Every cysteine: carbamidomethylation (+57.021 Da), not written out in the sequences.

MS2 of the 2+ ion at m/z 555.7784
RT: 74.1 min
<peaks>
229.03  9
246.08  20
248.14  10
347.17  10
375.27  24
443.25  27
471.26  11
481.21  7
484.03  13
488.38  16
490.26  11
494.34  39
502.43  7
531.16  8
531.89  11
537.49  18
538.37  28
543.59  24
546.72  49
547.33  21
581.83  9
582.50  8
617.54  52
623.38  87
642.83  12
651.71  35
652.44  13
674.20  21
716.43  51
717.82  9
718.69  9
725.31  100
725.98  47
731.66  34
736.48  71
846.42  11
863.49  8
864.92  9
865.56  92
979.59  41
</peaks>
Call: MNELEFVTK
Est. probability: 0.99
Mods: none
Monoisotopic mass: 1109.5427 Da
Precursor mass error: -0.4 ppm
Intensity explained: 48%
Bond coverage: 6 of 8
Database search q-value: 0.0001
Assigned peaks:
ion	m/z
y2	248.14
y4	494.34
y5	623.38
y6	736.48
y7	865.56
y8	979.59
y8++	490.26
b2	246.08
b3	375.27
b4	488.38
b7	863.49
y8-H2O++	481.21
b2-NH3	229.03
b4-NH3	471.26
b7-NH3	846.42
a3	347.17
p-H2O++	546.72

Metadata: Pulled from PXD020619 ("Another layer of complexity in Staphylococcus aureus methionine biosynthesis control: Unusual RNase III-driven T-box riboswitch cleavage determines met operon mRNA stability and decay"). Species: Staphylococcus aureus subsp. aureus str. Newman. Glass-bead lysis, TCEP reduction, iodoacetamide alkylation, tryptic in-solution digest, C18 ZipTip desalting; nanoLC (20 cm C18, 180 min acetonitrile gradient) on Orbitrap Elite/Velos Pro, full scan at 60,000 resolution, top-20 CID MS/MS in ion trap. Digestion enzyme: trypsin. The spectra were recorded with CID fragmentation. Expect fragment mass errors of up to 0.5 m/z.